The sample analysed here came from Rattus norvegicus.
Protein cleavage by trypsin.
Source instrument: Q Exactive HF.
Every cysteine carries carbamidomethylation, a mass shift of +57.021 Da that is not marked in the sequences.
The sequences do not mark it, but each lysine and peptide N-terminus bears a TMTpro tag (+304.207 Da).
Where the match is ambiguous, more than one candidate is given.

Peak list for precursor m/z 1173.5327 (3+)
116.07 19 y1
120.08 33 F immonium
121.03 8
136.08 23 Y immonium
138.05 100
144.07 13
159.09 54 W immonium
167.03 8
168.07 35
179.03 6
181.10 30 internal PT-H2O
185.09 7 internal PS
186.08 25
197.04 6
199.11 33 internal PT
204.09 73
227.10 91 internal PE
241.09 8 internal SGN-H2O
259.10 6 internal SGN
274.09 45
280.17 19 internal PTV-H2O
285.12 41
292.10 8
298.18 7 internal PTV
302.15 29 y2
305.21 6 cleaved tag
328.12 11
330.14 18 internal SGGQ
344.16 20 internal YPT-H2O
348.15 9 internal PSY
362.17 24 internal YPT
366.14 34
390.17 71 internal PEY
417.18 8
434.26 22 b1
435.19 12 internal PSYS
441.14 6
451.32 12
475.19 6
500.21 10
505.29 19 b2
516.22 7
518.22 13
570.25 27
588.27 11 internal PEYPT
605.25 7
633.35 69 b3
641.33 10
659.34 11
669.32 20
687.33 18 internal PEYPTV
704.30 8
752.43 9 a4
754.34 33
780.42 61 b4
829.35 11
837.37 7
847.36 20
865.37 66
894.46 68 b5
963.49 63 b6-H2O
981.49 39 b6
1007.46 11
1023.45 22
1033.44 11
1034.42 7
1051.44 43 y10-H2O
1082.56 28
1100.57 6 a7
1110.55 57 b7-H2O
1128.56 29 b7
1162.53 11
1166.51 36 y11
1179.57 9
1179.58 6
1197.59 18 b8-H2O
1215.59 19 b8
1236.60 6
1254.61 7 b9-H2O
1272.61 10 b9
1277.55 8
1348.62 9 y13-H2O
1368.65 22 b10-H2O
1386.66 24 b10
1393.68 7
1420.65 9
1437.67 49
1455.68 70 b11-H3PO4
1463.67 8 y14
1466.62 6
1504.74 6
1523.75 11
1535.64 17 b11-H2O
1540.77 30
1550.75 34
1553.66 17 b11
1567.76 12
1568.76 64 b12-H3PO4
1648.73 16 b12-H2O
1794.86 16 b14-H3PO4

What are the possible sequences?
#1 EAQFNSFSGNS[Phospho]LPEYPTVPSYSTSGGQWP, 98%

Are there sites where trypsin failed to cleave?
Zero.

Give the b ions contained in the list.
b1, b2, b3, b4, b5, b6, b7, b8, b9, b10 and b11.

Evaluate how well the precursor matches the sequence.
With a calculated m/z of 1173.5298, the error comes to +2.5 ppm.

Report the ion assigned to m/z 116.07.
m/z: 116.07 | Ion: y1 | Description: the last residue (P), charge 1+